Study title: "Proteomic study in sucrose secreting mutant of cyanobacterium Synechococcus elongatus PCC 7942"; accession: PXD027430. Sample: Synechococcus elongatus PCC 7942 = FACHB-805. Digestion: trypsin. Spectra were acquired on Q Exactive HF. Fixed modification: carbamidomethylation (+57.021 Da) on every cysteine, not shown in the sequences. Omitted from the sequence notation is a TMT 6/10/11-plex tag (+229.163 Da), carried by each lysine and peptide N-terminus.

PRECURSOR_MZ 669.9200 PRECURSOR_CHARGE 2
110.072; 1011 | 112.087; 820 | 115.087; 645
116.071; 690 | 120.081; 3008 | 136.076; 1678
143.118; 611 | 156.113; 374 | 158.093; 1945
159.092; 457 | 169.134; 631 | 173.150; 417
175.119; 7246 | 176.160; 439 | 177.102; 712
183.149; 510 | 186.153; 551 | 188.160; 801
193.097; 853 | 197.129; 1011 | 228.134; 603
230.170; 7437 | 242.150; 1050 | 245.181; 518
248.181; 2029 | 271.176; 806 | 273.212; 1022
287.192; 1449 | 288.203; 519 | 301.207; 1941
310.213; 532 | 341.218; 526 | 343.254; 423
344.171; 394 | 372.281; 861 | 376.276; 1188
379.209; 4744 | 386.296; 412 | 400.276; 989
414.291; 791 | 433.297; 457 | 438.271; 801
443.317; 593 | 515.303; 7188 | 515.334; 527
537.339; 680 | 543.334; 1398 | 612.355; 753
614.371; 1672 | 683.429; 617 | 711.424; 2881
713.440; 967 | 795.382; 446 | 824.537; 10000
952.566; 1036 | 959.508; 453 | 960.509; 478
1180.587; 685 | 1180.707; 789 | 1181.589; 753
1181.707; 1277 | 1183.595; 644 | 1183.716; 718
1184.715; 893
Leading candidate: GLDPVIQVLR
ID confidence: 99%
Mods: only the fixed ones
Share of listed intensity explained: 57%
Protein match: Nitrate import permease protein NrtB (nrtB, P38044)
Location: 118-127
Protein's organism: Synechococcus elongatus
Measured neutral mass: 1337.825 Da
Order taken from the database: none
Peak identities: immonium R-NH3 112.09; y_1-NH3 158.09; internal PV-CO 169.13; y_1 175.12; internal PV 197.13; internal QV 228.13; tag ion 230.17; internal IQ 242.15; y_2-NH3 271.18; b_1 287.19; y_2 288.20; internal PVI 310.21; internal VIQ 341.22; a_2 372.28; b_2 400.28; internal PVIQ 438.27; b_3 515.30; y_4 515.33; internal PVIQV 537.34; b_4 612.36; a_5 683.43; b_5 711.42; y_7 824.54; b_7 952.57
Likely interfering peptide: AIEAVMDGFR (2+), giving y_3 379.21; b_2 414.29; b_3 543.33; b_4 614.37; b_5 713.44; y_7 795.38; b_7 959.51